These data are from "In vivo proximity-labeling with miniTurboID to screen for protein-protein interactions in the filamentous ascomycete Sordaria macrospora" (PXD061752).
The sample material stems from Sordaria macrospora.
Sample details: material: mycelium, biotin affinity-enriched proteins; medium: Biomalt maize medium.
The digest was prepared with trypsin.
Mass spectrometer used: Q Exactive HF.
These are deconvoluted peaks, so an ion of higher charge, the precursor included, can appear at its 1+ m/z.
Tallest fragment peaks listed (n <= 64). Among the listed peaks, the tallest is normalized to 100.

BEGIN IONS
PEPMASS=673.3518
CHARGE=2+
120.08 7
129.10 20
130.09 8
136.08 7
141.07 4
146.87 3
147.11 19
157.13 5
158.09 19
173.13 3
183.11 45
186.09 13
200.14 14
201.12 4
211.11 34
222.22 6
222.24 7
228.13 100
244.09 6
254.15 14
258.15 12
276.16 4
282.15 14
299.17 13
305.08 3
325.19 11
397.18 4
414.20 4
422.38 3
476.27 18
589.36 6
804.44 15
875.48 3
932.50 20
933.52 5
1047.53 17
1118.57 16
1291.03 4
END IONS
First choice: LNADGATNLSLEK (99%)
Modifications: none | Formula: C56H96N16O22 | Monoisotopic mass: 1344.6885 Da | Precursor mass error: +0.4 ppm | Explained intensity: 84% | Bonds covered: 9 of 12 | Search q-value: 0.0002 | Source protein: Transaldolase (SMACR_05032, A0A8S9A325) | Taxon: Sordaria macrospora | Precursor neutral mass: 1344.689 Da
Explained peaks: y1-H2O at 129.10; y1-NH3 at 130.09; y1 at 147.11; internal NA-CO at 158.09; internal LS-CO at 173.13; internal LS-H2O at 183.11; internal NA at 186.09; a2 at 200.14; internal LS at 201.12; b2-NH3 at 211.11; b2 at 228.13; internal ADG at 244.09; y2-H2O at 258.15; y2 at 276.16; b3-NH3 at 282.15; b3 at 299.17; b4-NH3 at 397.18; b4 at 414.20; y4 at 476.27; y5 at 589.36; y7 at 804.44; y8 at 875.48; y9 at 932.50; y10 at 1047.53; y11 at 1118.57